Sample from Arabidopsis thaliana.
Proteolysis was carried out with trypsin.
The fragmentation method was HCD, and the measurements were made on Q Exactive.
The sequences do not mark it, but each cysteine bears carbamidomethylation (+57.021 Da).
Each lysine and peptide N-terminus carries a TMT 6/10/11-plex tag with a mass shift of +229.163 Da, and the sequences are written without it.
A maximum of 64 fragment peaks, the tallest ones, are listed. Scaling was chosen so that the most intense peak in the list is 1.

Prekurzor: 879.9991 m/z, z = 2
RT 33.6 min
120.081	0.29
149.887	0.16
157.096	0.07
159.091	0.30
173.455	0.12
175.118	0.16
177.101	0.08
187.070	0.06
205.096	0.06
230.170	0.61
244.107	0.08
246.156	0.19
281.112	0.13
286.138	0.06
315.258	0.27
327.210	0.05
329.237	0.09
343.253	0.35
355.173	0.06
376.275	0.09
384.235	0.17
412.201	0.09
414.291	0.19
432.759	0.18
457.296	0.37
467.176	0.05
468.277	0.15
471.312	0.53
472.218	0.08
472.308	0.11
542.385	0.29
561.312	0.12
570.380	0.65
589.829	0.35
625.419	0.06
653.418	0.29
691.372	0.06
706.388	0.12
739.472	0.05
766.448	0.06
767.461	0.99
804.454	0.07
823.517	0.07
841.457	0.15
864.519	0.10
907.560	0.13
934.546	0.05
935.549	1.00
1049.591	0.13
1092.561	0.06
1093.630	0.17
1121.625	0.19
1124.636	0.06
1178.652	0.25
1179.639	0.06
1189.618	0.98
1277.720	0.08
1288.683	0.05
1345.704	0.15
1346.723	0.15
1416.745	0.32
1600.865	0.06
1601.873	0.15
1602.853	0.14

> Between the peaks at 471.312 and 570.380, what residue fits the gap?
The separation is 99.068, consistent with valine (V) at residue mass 99.068.

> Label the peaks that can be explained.
175.12 (y1); 246.16 (y2); 706.39 (y6); 1092.56 (y10); 1189.62 (y11); 1288.68 (y12); 1345.70 (y13); 1416.75 (y14); 343.25 (b1); 414.29 (b2); 471.31 (b3); 570.38 (b4); 823.52 (b7); 315.26 (a1); 542.39 (a4); 120.08 (immonium F); 230.17 (whole tag)

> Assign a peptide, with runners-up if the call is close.
IAGVPGVTEALFEAR (99%)